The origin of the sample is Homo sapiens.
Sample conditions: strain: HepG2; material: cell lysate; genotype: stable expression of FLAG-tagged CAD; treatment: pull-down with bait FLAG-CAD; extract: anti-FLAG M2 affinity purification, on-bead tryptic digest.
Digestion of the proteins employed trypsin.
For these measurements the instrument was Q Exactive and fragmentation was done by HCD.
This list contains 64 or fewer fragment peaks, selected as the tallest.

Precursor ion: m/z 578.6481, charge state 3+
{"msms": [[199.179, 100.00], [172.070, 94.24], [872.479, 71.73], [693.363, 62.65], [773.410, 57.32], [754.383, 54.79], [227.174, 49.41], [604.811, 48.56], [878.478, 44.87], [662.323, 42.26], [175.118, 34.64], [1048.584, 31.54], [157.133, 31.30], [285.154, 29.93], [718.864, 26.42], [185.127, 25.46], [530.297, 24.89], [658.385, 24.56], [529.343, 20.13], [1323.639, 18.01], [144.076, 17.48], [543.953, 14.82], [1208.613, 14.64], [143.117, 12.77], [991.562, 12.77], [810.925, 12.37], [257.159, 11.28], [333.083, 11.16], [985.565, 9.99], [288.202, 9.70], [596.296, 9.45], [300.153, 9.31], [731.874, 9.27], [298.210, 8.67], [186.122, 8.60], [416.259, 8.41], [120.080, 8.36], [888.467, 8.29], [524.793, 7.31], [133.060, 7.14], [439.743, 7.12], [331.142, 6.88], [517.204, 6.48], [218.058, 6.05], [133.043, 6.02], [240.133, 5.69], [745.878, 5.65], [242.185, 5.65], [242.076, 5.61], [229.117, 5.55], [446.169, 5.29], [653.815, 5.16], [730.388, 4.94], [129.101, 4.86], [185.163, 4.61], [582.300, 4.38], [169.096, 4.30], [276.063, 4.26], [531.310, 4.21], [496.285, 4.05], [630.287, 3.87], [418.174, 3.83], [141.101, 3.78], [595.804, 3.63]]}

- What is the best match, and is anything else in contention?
  1) ILALDC(cam)GLK(cam)YNQIR - 90%

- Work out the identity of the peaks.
  133.043 = imm(C(cam)) | 157.133 = internal LA-CO | 175.118 = y(1) | 185.127 = internal LA | 199.179 = a(2) | 218.058 = internal C(cam)G | 227.174 = b(2) | 229.117 = internal LD | 276.063 = internal DC(cam) | 288.202 = y(2) | 298.210 = b(3) | 300.153 = internal ALD | 331.142 = internal C(cam)GL | 333.083 = internal DC(cam)G | 416.259 = y(3) | 439.743 = y(6)^2 | 446.169 = internal LDC(cam)G | 496.285 = y(7)^2 | 524.793 = y(8)^2 | 530.297 = y(4) | 596.296 = y(9)-NH3^2 | 604.811 = y(9)^2 | 653.815 = y(10)-NH3^2 | 662.323 = y(10)^2 | 693.363 = y(5) | 718.864 = y(11)^2 | 754.383 = y(12)^2 | 810.925 = y(13)^2 | 878.478 = y(6) | 991.562 = y(7) | 1048.584 = y(8) | 1208.613 = y(9) | 1323.639 = y(10)

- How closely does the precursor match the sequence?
  The theoretical m/z is 578.6504, which gives an error of -4.0 ppm.